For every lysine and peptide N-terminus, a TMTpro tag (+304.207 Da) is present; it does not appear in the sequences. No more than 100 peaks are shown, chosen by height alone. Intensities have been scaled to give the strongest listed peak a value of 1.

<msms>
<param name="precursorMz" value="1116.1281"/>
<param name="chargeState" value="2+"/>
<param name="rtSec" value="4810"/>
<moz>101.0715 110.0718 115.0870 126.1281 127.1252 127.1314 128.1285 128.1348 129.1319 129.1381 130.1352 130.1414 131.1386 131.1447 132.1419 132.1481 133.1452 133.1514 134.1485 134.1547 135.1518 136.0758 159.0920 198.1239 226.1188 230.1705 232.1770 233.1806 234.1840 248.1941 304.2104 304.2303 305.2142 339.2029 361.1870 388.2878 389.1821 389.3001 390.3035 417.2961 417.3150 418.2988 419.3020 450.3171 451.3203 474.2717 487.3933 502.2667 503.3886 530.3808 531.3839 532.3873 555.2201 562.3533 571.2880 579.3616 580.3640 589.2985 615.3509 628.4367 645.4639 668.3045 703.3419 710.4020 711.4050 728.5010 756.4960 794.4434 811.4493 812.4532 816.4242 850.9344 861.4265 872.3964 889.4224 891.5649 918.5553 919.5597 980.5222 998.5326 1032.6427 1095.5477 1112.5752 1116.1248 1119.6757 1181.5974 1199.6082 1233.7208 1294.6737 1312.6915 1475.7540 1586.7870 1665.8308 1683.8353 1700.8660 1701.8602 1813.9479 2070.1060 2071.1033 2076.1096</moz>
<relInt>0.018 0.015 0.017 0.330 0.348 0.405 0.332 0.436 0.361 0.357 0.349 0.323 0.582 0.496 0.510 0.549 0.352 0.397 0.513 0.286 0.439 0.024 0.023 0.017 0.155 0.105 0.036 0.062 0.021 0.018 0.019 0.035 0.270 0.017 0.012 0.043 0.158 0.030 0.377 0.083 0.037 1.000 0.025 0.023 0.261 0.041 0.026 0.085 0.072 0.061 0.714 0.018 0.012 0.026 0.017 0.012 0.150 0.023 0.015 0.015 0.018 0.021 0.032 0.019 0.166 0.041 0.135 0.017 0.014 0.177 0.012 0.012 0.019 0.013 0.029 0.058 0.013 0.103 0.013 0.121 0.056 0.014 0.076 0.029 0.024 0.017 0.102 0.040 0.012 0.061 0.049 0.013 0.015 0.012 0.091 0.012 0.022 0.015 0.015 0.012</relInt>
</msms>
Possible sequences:
1. ILPQYLSNWTMEK, 0.99
Molecular formula: C91[13C]14H165N19[15N]4O27S; Calculated mass: 2230.2317 Da; Precursor mass error: +4.5 ppm; Bonds covered: 12 of 12; Protein match: Apoptosis-inducing factor 1, mitochondrial (Aifm1, Q9Z0X1); Taxon: Mus musculus; Precursor neutral mass: 2230.242 Da
Identified fragments:
* 451.3203 = y(1)
* 580.3640 = y(2)
* 711.4050 = y(3)
* 812.4532 = y(4)
* 998.5326 = y(5)
* 1112.5752 = y(6)
* 1199.6082 = y(7)
* 1312.6915 = y(8)
* 1475.7540 = y(9)
* 1700.8660 = y(11)
* 850.9344 = y(11) 2+
* 1813.9479 = y(12)
* 418.2988 = b(1)
* 531.3839 = b(2)
* 628.4367 = b(3)
* 756.4960 = b(4)
* 919.5597 = b(5)
* 1032.6427 = b(6)
* 1119.6757 = b(7)
* 1233.7208 = b(8)
* 562.3533 = y(2)-H2O
* 794.4434 = y(4)-H2O
* 980.5222 = y(5)-H2O
* 1095.5477 = y(6)-NH3
* 1181.5974 = y(7)-H2O
* 1294.6737 = y(8)-H2O
* 1586.7870 = y(10)-NH3
* 1683.8353 = y(11)-NH3
* 390.3035 = a(1)
* 503.3886 = a(2)
* 728.5010 = a(4)
* 891.5649 = a(5)
* 1116.1248 = p 2+
* 198.1239 = int(PQ-CO)
* 226.1188 = int(PQ)
* 339.2029 = int(LPQ)
* 389.1821 = int(PQY)
* 502.2667 = int(LPQY)
* 589.2985 = int(PQYLS)
* 703.3419 = int(PQYLSN)
* 101.0715 = imm(Q)
* 136.0758 = imm(Y)
* 159.0920 = imm(W)
* 305.2142 = intact tag
* 126.1281 = reporter ion
* 127.1252 = reporter ion
* 127.1314 = reporter ion
* 128.1285 = reporter ion
* 128.1348 = reporter ion
* 129.1319 = reporter ion
* 129.1381 = reporter ion
* 130.1352 = reporter ion
* 130.1414 = reporter ion
* 131.1386 = reporter ion
* 131.1447 = reporter ion
* 132.1419 = reporter ion
* 132.1481 = reporter ion
* 133.1452 = reporter ion
* 133.1514 = reporter ion
* 134.1485 = reporter ion
* 134.1547 = reporter ion
* 135.1518 = reporter ion
* 419.3020 = b(1) 13C
* 532.3873 = b(2) 13C
* 1701.8602 = y(11) 13C

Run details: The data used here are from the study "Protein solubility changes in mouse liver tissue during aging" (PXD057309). Organism(s): Mus musculus. Experimental condition: run type: fraction series; material: liver; fraction: 15. Proteins were digested with trypsin. Spectra were acquired by HCD fragmentation; the instrument was Orbitrap Exploris 480.